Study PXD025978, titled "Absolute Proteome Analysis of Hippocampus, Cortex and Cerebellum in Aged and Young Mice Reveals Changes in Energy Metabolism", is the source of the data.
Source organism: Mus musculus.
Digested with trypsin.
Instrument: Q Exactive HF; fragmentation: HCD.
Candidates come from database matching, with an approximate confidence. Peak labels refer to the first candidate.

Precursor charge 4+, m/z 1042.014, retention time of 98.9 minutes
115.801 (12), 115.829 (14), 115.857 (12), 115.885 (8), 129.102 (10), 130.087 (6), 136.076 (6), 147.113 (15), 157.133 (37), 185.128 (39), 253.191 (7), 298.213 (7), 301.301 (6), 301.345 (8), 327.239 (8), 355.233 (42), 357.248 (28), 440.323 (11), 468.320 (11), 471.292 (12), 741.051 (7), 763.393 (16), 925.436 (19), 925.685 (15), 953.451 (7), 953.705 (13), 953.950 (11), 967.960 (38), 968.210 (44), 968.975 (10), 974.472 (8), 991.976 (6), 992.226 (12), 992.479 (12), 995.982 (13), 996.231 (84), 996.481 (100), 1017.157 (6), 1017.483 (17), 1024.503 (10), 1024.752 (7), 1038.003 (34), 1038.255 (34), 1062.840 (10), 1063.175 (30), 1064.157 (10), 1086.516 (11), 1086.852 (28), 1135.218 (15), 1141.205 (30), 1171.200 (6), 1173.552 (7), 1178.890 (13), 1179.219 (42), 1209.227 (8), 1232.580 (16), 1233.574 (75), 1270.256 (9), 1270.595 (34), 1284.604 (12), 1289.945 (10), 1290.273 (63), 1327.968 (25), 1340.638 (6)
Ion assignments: y1-H2O at 129.102, y1-NH3 at 130.087, immonium Y at 136.076, y1 at 147.113, a2 at 157.133, b2 at 185.128, b3 at 298.213, a4 at 327.239, b4 at 355.233, y3 at 357.248, a5 at 440.323, b5 at 468.320, y4 at 471.292, y18 3+ at 741.051, y6 at 763.393, y34 4+ at 995.982, y26 3+ at 1017.157, y26 3+ M+1 at 1017.483, y17-NH3 2+ at 1024.503, y27 3+ at 1062.840, y27 3+ M+1 at 1063.175, y28 3+ at 1086.516, y28 3+ M+1 at 1086.852, y30 3+ at 1178.890, y30 3+ M+1 at 1179.219, b33 3+ at 1270.256, b33 3+ M+1 at 1270.595, y33 3+ at 1289.945
Proposed peptide: AIIGLYNYAHEMTHGASDREYPRLGQMIVDYENPLK
Chance of being right: 90%
Mods: none | Elemental formula: C185H282N50O56S2 | Monoisotopic mass: 4164.0197 Da | Share of listed intensity explained: 38% | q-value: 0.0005 | Species: Mus musculus | Residues whose order the peaks leave open: A1-I2, N7-Y8, E11-D18, R19-D30, Y31-E32, P34-L35